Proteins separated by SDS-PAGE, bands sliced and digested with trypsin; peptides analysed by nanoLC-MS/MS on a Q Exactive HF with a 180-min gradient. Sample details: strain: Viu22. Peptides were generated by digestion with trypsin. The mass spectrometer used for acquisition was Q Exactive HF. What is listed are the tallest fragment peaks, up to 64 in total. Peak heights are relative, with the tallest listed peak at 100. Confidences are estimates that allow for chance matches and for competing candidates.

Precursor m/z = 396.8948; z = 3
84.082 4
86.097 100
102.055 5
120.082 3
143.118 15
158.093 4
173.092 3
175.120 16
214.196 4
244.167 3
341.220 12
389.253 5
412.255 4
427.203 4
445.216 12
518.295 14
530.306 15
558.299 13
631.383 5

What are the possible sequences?
RNSSILETLR [0.99]

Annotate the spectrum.
175.12 y1 +R, 389.25 y3 +TL, 518.30 y4 +E, 631.38 y5 +L, 445.22 b4, 558.30 b5 +I, 158.09 y1-NH3, 427.20 b4-H2O, 530.31 a5, 86.10 imm(L/I), 102.06 imm(E)

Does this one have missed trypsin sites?
missed=1; after R1.